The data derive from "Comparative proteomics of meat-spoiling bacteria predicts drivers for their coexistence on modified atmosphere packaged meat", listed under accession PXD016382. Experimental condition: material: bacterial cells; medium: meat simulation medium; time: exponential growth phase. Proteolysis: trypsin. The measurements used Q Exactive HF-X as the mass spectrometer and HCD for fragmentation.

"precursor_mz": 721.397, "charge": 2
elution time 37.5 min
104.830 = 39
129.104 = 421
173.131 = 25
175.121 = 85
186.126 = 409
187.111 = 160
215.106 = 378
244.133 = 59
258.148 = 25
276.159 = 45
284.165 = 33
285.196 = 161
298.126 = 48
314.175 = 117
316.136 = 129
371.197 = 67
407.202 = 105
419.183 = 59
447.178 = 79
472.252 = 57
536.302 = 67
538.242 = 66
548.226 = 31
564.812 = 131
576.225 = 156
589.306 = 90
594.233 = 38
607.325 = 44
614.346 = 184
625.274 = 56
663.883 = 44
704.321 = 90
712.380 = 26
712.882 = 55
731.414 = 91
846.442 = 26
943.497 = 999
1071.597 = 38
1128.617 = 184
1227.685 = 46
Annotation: y1+ +R at 175.121, y6+ at 731.414, y7+ +D at 846.442, y8+ +P at 943.497, y8++ at 472.252, y9+ +K at 1071.597, y9++ at 536.302, y10+ +G at 1128.617, y10++ at 564.812, y11+ +V at 1227.685, y11++ at 614.346, y12++ +V at 663.883, b2+ +DV at 215.106, b3+ +V at 314.175, b4+ +G at 371.197, a2+ at 187.111, prec-NH3++ at 712.882, int(GK) at 186.126, int(VGK) at 285.196
Rank 1: DVVGKPDNLSIER (99%)
Elemental formula: C61H104N18O22
Calculated monoisotopic mass: 1440.7573 Da
Share of listed intensity explained: 66%
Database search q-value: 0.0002
Protein match: DRTGG domain-containing protein (CKN69_12340, A0A2R8A1G5)
Position in protein: 242-254
Organism: Carnobacterium divergens
Precursor neutral mass: 1440.779 Da
Residues whose order the peaks leave open: N8-E12